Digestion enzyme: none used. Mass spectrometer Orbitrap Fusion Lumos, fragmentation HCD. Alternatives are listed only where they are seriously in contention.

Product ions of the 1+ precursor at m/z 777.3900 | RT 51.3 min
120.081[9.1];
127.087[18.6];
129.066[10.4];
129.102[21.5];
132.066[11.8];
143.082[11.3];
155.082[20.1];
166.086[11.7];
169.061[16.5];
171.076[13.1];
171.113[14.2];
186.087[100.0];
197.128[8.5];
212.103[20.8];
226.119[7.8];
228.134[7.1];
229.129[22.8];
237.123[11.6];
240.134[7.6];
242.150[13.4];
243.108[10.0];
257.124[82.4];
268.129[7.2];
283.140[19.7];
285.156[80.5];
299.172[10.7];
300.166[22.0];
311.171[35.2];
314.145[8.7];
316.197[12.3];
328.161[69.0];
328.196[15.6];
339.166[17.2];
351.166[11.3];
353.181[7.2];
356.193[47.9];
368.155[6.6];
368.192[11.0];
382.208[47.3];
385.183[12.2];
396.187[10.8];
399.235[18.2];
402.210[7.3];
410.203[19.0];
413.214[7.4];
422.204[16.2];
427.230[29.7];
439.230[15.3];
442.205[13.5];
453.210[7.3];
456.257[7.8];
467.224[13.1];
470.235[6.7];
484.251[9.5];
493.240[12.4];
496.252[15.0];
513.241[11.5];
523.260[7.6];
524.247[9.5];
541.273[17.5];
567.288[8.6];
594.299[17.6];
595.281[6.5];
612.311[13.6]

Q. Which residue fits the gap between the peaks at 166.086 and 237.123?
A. Subtraction gives 71.037, which matches the residue mass of alanine (A) (71.037).

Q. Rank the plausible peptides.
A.
#1 GQVAAGGAF (prob. 99%)

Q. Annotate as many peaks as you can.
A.
- 166.086: y1
- 237.123: y2
- 351.166: y4
- 422.204: y5
- 493.240: y6
- 186.087: b2
- 285.156: b3
- 356.193: b4
- 427.230: b5
- 484.251: b6
- 541.273: b7
- 612.311: b8
- 339.166: b4-17
- 410.203: b5-17
- 467.224: b6-17
- 523.260: b7-18
- 524.247: b7-17
- 594.299: b8-18
- 595.281: b8-17
- 328.196: a4
- 399.235: a5
- 456.257: a6
- 242.150: int. VAA
- 257.124: int. AAGG
- 299.172: int. QVA
- 120.081: immonium F

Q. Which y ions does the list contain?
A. y1, y2, y4, y5 and y6.